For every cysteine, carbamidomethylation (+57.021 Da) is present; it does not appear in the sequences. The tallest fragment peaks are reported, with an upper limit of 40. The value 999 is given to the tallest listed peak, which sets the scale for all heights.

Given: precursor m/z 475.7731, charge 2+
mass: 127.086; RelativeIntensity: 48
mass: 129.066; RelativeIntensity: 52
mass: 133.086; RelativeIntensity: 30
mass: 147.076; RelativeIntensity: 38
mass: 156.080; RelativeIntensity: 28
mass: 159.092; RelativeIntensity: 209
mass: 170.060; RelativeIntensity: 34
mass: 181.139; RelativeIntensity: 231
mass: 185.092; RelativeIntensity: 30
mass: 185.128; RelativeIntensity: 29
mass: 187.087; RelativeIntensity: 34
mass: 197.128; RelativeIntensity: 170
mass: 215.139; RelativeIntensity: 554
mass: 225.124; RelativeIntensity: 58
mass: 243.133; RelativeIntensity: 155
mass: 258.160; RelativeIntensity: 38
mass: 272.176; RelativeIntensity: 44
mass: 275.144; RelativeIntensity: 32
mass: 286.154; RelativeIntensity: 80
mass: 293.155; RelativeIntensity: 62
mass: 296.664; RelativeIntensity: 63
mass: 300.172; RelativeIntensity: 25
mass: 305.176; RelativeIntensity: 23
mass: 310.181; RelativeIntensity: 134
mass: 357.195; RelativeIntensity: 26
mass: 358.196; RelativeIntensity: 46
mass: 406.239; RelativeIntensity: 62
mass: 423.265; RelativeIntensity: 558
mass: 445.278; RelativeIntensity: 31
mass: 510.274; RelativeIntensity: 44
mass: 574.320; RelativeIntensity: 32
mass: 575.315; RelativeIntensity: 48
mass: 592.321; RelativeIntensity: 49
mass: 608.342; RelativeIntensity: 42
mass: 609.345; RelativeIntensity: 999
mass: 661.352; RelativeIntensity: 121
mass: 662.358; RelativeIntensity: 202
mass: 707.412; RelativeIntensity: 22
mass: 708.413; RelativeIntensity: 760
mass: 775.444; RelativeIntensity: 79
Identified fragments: y1 +R[Label:13C(6)] = 181.139, y2 +E = 310.181, y3 +L = 423.265, y4 +W = 609.345, y4²⁺ = 305.176, y5 +V = 708.413, b2 +EI = 243.133, y2-NH3 = 293.155, y3-NH3 = 406.239, y4-NH3 = 592.321, y4-NH3²⁺ = 296.664, b2-H2O = 225.124, b4-H2O = 510.274, a2 = 215.139, internal-VW-CO = 258.160, internal-WL-CO = 272.176, internal-VW = 286.154, internal-WL = 300.172, immonium W = 159.092
Putative peptide: EIVWLER[Label:13C(6)] (high, 99%)
Mods: a heavy SILAC label on R7
Molecular formula: C38[13C]6H69N11O12
Mass error: -1.3 ppm
Matched intensity: 78%
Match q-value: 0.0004
From protein: Ensconsin (MAP7, Q14244)
Protein positions: 85-91

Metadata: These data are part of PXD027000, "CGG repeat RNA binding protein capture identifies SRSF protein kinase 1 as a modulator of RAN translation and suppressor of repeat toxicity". Origin (species): Homo sapiens. Digestion enzyme: trypsin. Setup: Orbitrap Fusion, HCD.